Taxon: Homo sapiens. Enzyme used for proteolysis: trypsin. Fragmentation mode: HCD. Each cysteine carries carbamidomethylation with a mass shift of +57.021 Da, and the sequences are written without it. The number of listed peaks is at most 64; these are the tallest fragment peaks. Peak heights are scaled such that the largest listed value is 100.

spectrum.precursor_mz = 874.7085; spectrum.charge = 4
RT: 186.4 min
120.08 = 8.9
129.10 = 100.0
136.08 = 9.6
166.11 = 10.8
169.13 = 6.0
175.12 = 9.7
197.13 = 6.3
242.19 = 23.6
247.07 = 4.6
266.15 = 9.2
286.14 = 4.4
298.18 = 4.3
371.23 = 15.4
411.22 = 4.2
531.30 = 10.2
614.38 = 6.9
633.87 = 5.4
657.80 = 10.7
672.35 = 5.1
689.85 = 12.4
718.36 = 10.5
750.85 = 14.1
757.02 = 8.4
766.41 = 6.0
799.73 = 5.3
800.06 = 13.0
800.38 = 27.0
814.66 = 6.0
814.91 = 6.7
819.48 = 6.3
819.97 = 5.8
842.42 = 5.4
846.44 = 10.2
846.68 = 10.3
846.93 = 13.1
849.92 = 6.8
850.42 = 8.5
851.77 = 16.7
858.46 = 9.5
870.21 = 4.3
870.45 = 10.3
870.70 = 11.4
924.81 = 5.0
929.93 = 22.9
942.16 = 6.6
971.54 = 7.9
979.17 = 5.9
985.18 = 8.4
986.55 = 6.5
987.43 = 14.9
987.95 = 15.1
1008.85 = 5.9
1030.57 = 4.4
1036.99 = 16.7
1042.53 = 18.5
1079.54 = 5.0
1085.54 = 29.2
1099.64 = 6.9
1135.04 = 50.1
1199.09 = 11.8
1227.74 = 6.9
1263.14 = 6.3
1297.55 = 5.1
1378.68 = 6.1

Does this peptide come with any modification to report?
No modification to report.

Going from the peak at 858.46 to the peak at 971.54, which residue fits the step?
The difference is 113.08, which corresponds to leucine or isoleucine (L/I), residue mass 113.08.

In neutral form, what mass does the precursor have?
3494.805 Da, calculated as (m/z − 1.00728) × 4.

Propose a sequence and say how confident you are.
LKETAESVLKKPVVDCVVSVPCFYTDAERR
Reliability: firm, 99%

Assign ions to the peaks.
immonium F: 120.08
immonium Y: 136.08
y2^2: 166.11
int. PV-28: 169.13
y1: 175.12
int. PV: 197.13
b2: 242.19
y4^2: 266.15
b3: 371.23
int. PVVD: 411.22
y4: 531.30
b11^2: 614.38
y10^2: 657.80
b6: 672.35
y12^2: 750.85
y19^3: 757.02
y20^3: 799.73
y20^3 iso1: 800.06
y13^2: 800.38
b15^2: 819.48
y21^3: 842.42
y29^4: 846.44
y14^2: 849.92
y14^2 iso1: 850.42
b8: 858.46
parent-18^4: 870.21
parent-17^4: 870.45
parent-17^4 iso1: 870.70
y15^2: 929.93
y24^3: 942.16
b9: 971.54
y25^3: 985.18
y16^2: 987.43
y26^3: 1008.85
y17^2: 1036.99
y27^3: 1042.53
y28^3: 1085.54
b10: 1099.64
y19^2: 1135.04
y20^2: 1199.09
b11: 1227.74
y21^2: 1263.14
y10-17: 1297.55